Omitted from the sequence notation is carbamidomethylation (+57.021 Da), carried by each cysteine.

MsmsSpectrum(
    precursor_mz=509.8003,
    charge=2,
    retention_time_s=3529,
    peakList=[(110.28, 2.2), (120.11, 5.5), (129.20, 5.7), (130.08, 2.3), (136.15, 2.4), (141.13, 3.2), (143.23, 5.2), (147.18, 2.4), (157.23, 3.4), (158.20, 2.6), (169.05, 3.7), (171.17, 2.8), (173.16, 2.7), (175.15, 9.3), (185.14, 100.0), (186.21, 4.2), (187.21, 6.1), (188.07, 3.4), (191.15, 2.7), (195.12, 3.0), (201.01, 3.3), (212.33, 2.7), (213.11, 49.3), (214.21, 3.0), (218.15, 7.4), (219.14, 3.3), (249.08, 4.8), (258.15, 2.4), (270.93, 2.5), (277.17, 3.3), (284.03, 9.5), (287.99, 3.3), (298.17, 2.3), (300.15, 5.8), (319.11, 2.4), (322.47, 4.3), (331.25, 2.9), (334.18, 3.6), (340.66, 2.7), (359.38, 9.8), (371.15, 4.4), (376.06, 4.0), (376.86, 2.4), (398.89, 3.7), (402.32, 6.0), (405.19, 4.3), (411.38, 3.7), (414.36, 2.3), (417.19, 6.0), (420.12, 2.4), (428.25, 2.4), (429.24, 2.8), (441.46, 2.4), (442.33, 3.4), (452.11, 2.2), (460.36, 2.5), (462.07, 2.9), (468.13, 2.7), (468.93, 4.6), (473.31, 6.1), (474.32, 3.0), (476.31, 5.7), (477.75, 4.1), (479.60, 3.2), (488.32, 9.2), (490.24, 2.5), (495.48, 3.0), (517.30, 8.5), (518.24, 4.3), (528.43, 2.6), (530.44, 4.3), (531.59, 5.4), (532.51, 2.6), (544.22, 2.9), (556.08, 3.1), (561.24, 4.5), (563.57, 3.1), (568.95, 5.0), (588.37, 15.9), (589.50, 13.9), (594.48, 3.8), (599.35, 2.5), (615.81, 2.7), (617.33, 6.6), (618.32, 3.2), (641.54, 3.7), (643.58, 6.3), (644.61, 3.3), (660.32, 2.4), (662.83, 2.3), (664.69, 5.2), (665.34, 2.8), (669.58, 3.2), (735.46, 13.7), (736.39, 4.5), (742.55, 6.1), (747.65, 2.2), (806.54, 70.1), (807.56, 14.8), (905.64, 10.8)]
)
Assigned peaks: 147.18 y1 +K, 218.15 y2 +A, 331.25 y3 +L, 402.32 y4 +A, 517.30 y5 +D, 588.37 y6 +A, 735.46 y7 +F, 806.54 y8 +A, 905.64 y9 +V, 213.11 b2 +IV, 284.03 b3 +A, 617.33 b6 +FAD, 359.38 y7-H2O²⁺, 599.35 b6-H2O, 185.14 a2, 120.11 imm(F), 618.32 b6+i, 736.39 y7+i, 807.56 y8+i
Top candidate: IVAFADALAK, 99%
Modifications: none
Mass error: +0.2 ppm
Share of listed intensity explained: 53%
Cleavages seen: 9 of 9

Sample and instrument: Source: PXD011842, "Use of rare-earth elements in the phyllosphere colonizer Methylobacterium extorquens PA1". Sampled organism(s): Methylorubrum extorquens PA1. Sample conditions: strain: PA1; material: bacterial cells. Digestion enzyme: trypsin. The instrument was Orbitrap Fusion, and the fragmentation method was HCD. MS2 resolution: low (0.5 m/z tolerance).